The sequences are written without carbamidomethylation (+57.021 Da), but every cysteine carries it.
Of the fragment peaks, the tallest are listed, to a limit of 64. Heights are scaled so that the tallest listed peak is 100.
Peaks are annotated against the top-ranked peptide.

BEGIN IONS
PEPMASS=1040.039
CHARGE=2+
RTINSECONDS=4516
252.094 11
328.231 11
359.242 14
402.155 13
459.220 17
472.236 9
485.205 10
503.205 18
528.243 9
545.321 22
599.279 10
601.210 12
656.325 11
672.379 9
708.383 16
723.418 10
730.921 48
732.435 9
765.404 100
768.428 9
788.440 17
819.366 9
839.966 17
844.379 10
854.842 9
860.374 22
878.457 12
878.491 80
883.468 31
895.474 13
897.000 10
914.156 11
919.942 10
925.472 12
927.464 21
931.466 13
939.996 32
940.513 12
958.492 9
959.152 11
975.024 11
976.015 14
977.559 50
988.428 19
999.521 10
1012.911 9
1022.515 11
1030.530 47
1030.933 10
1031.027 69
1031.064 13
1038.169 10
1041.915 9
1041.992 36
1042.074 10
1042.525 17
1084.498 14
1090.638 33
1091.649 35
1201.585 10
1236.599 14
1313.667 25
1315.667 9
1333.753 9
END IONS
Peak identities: 359.24 (y3 +AIR); 545.32 (y4 +W); 708.38 (y5 +Y); 765.40 (y6 +G); 878.49 (y7 +L); 977.56 (y8 +V); 1090.64 (y9 +L); 730.92 (y12(2+) +KNQ); 788.44 (y13(2+) +D); 940.00 (y16(2+) +SDT); 1201.59 (b11); 931.47 (y16-NH3(2+)); 601.21 (b6-H2O); 1084.50 (b10-H2O); 1031.03 (prec-H2O(2+)); 459.22 (internal-TDKN); 1091.65 (y9 iso1)
Likeliest peptide: [+42.0106]-SASDTDKNQLVLGYWAIR
Confidence in the match: 99%
Chemical formula: C92H143N25O30 | Calculated monoisotopic mass: 2078.0433 Da | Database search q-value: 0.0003 | Source protein: glutathione transferase (IZO911_LOCUS31665, A0A819TMY4) | Stretches of unproven order: S1-A2, S3-T5, K7-Q9, A16-R18

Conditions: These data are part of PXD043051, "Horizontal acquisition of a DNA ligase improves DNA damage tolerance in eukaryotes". Origin (species): Adineta vaga. Sample details: material: whole animal soluble protein extract. Digestion of the proteins employed trypsin. Acquisition was done on timsTOF Pro.